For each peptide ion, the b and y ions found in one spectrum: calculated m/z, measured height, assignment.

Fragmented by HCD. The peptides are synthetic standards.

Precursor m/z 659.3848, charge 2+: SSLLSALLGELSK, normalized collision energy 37
147.113 13 y1+
175.071 20 b2+
234.145 36 y2+
288.155 44 b3+
347.229 36 y3+
401.239 7 b4+
476.271 13 y4+
488.271 3 b5+
533.293 73 y5+
559.309 4 b6+
646.377 48 y6+
672.393 1 b7+
759.461 40 y7+
830.498 35 y8+
917.530 100 y9+
1030.614 33 y10+
1143.698 3 y11+

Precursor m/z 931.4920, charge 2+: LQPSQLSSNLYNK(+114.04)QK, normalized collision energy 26
242.150 11 b2+
275.171 2 y2+
426.235 4 b4+
517.309 2 y3+
631.352 5 y4+
667.377 3 b6+
718.878 2 y11++
754.409 2 b7+
762.394 2 y12++
794.416 5 y5+
810.921 100 y13++
858.439 1 b14++
874.950 2 y14++
907.500 3 y6+
1021.543 3 y7+
1108.575 5 y8+
1195.607 15 y9+
1308.691 6 y10+
1436.749 2 y11+
1620.834 10 y13+

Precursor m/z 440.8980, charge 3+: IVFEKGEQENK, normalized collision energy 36
147.113 25 y1+
213.160 25 b2+
261.156 47 y2+
390.198 8 y3+
416.712 30 y7++
481.233 6 y8++
518.257 12 y4+
554.767 18 y9++
647.299 8 y5+
704.321 100 y6+
832.416 64 y7+
961.458 21 y8+
1108.527 6 y9+